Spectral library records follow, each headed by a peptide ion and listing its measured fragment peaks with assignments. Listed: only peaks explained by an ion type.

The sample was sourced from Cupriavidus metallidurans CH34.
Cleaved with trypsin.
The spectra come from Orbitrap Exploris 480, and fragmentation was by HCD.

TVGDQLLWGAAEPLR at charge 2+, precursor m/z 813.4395
> 159.092 : 8 "W immonium"
> 173.128 : 60 "a2+"
> 175.119 : 32 "y1+"
> 201.123 : 26 "b2+"
> 214.156 : 7 "internal-QL-CO"
> 242.148 : 10 "internal-QL"
> 301.114 : 15 "internal-GDQ"
> 368.230 : 10 "y3-NH3+"
> 385.256 : 30 "y3+"
> 483.220 : 7 "b5-H2O+"
> 514.298 : 7 "y4+"
> 585.339 : 9 "y5+"
> 596.302 : 13 "b6-H2O+"
> 656.374 : 11 "y6+"
> 713.395 : 68 "y7+"
> 899.474 : 100 "y8+"
> 1012.556 : 65 "y9+"
> 1253.705 : 15 "y11+"
> 1368.731 : 9 "y12+"
> 1425.740 : 27 "y13+"
Confidence in the match: very high, 99%

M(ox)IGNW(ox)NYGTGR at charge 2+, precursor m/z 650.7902
> 136.076 : 49 "Y immonium"
> 143.118 : 10 "internal-IG-CO"
> 158.092 : 10 "y1-NH3+"
> 171.113 : 9 "internal-IG"
> 175.119 : 33 "y1+"
> 197.129 : 8 "b2-CH4SO+"
> 232.140 : 19 "y2+"
> 233.132 : 100 "a2+"
> 254.151 : 8 "b3-CH4SO+"
> 261.126 : 22 "b2+"
> 318.149 : 11 "b3+"
> 335.136 : 10 "internal-NYG"
> 390.210 : 26 "y4+"
> 553.272 : 26 "y5+"
> 667.316 : 31 "y6+"
> 851.376 : 25 "y7-H2O+"
> 869.390 : 19 "y7+"
> 983.423 : 21 "y8+"
> 1023.429 : 18 "y9-NH3+"
> 1040.453 : 86 "y9+"
Confidence in the match: high, 90%